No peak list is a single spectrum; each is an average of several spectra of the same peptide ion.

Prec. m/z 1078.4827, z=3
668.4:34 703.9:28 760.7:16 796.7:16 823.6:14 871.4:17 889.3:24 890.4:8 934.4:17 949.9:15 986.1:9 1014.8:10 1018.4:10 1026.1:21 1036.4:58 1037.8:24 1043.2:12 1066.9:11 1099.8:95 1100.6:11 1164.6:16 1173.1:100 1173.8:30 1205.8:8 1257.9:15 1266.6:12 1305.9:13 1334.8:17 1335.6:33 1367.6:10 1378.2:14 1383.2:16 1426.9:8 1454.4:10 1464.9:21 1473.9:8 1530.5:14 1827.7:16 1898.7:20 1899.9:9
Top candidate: SFFSSFGEFPSFSSTANAPNSDVQEYDLR
Reliability: good
PTMs: none
Formula: C145H201N35O50
Intensity explained: 70%
Cleavages seen: 13 of 28
Taxon: Schizosaccharomyces pombe
Residues the ladder does not order: S1-F3, S5-E8, P10-F12, S14-T15, A16-N17, P19-V23, Q24-E25, Y26-D27
Matched peaks: 668.4 y11++ | 703.9 y12++ | 796.7 y14++ | 823.6 y6+ | 871.4 b8-H2O+ | 889.3 b8+ | 934.4 y17++ | 949.9 b18++ | 1018.4 b9-H2O+ | 1036.4 b9+ | 1099.8 y20++ | 1173.1 y21++ | 1205.8 b23++ | 1334.8 b25++ | 1335.6 y11+ | 1367.6 b12+ | 1383.2 y25++ | 1426.9 y26++ | 1454.4 b13+ | 1473.9 b27++ | 1530.5 b28++ | 1827.7 b17+ | 1898.7 b18+

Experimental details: The biological source of the sample is Schizosaccharomyces pombe. Fragment ions were generated by CID. Fragments were measured at unit resolution, so match them within 0.5 m/z.